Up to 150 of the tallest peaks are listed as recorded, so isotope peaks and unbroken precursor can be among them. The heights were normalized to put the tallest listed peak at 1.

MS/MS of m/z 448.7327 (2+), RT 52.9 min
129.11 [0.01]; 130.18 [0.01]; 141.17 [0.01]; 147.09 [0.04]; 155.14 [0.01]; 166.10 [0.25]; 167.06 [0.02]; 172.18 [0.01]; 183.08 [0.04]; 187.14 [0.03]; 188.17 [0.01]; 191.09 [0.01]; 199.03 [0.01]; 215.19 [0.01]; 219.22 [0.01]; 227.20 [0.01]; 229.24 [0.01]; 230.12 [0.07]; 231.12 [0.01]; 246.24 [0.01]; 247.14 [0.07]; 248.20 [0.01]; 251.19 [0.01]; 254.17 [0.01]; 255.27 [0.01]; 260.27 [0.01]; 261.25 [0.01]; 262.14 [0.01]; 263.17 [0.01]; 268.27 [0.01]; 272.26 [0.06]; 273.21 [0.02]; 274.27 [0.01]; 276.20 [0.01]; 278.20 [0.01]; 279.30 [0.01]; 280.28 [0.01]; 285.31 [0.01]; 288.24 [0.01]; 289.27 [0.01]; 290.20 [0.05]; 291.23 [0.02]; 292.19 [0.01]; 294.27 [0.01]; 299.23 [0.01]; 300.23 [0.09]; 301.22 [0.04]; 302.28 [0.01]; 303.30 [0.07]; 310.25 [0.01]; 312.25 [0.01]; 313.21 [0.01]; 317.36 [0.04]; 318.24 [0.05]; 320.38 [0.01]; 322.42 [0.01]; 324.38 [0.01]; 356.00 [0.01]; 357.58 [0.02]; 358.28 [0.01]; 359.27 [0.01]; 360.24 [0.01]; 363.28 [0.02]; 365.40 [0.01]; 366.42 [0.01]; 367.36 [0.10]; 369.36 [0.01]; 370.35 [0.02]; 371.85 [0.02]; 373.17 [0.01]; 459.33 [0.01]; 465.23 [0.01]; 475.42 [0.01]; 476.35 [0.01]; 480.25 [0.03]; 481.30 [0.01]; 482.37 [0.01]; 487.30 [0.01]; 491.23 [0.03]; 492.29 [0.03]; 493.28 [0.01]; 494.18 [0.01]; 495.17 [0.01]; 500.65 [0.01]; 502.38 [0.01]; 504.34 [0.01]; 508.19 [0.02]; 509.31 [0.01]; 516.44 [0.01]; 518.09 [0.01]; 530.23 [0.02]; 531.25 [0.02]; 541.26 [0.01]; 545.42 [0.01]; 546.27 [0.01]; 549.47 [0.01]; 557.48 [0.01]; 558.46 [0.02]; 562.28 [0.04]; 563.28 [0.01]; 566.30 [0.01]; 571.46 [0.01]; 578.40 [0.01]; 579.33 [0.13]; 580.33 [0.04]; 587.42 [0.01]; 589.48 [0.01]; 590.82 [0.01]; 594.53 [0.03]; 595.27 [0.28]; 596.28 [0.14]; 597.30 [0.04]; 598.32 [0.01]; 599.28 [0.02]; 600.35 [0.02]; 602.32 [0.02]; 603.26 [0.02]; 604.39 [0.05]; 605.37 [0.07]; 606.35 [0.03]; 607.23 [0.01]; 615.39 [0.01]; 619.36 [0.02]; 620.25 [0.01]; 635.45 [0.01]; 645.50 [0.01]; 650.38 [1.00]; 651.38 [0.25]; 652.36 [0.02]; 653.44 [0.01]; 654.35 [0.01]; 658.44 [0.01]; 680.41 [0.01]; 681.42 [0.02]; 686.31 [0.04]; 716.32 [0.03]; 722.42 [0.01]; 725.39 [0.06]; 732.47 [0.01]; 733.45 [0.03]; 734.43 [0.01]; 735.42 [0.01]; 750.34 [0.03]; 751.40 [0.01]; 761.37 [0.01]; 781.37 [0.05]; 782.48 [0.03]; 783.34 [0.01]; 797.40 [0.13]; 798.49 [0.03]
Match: VM[Oxidation]AFEGVK
Match confidence: 0.99
Modifications: oxidation on M2
Elemental formula: C40H65N9O12S
Theoretical neutral mass: 895.4473 Da
Precursor error: +3.9 ppm
Intensity explained: 36%
Bond coverage: 5 of 7
Observed mass: 895.451 Da
Order not shown by the fragments: F4-E5, G6-V7
Annotation: y1 (147.09); b2 (247.14); b3-H2O (300.23); y3 (303.30); b3 (318.24); y5-NH3 (562.28); y5-NH3 isotope (563.28); y5 (579.33); y5 isotope (580.33); y6 (650.38); b7 (750.34); b7 isotope (751.40); y7 (797.40); y7 isotope (798.49)

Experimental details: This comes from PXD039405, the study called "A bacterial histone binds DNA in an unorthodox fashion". Sample details: organism: Bdellovibrio bacteriovorus; material: cells; extract: sucrose gradient top fraction (soluble cytosolic proteins); method: LTQ Orbitrap Velos, CID, 120 min stepped gradient. For digestion, trypsin was used. Peptide fragmentation: CID. Fragment tolerance: 0.5 m/z.